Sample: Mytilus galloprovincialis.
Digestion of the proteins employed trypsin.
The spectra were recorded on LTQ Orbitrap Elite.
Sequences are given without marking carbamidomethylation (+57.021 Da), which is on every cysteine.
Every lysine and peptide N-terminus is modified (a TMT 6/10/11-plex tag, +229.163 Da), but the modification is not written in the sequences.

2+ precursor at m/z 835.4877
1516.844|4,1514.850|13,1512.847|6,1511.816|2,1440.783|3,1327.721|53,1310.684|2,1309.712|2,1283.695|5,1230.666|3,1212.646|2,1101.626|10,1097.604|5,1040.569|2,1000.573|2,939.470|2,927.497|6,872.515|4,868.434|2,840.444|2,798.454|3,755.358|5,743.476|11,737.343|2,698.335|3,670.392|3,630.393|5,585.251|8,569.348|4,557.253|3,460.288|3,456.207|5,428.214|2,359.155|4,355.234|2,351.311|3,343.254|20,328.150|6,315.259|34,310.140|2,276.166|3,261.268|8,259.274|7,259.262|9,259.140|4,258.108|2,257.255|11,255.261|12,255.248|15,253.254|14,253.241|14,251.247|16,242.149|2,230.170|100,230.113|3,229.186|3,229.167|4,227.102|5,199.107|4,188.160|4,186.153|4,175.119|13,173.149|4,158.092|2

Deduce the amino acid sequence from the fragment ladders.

At charge 2+, a precursor m/z of 835.4877 gives a neutral mass of 1668.961 Da.

y ladder from the C-terminus, baseline water + proton = 19.018:
y1 175.119: +156.101 = R
y2 276.166: +101.047 = T
y4 460.288: +184.122 = a mass that would fit A + L/I
y6 630.393: +170.105 = a mass that would fit A + V, or G + L/I
y7 743.476: +113.083 = L/I
y8 872.515: +129.039 = E
y9 1000.573: +128.058 = Q
y10 1101.626: +101.053 = T
y11 1230.666: +129.040 = E
y12 1327.721: +97.055 = P
Delta (MH+ - last y): 342.25 = L/I with the terminal +229.16

b series, read from the N-terminus, starting from a proton (1.007):
b1 343.254: +342.247 = L/I with the terminal +229.16
b3 569.348: +226.094 = a mass that would fit E + P
b4 670.392: +101.044 = T
b5 798.454: +128.062 = Q
b6 927.497: +129.043 = E
b8 1097.604: +170.107 = a mass that would fit A + V, or G + L/I

Joining the ladders at b 1097.604 and y 630.393: 57.02 = G
Joining the ladders at b 1097.604 and y 460.288: 113.08 = L/I

Reading, N- to C-terminus: LPETQELGL<gap 184.122>TR (unresolved stretches are given as masses). Any L could be I.

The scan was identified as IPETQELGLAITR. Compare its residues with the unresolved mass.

184.122: AI, 184.121 by calculation
Peptide mass: 1668.961 Da (calculated).

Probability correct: 99%
Annotation:
* 175.119 = y1
* 276.166 = y2
* 460.288 = y4
* 630.393 = y6
* 743.476 = y7
* 872.515 = y8
* 1000.573 = y9
* 1101.626 = y10
* 1230.666 = y11
* 1327.721 = y12
* 343.254 = b1
* 569.348 = b3
* 670.392 = b4
* 798.454 = b5
* 927.497 = b6
* 1097.604 = b8
* 158.092 = y1-NH3
* 259.140 = y2-NH3
* 1212.646 = y11-H2O
* 1309.712 = y12-H2O
* 1310.684 = y12-NH3
* 315.259 = a1
* 242.149 = int(GLA)
* 310.140 = int(PET-H2O)
* 328.150 = int(PET)
* 355.234 = int(LGLA)
* 359.155 = int(ETQ)
* 428.214 = int(QELG)
* 456.207 = int(PETQ)
* 585.251 = int(PETQE)
* 698.335 = int(PETQEL)
* 230.170 = cleaved tag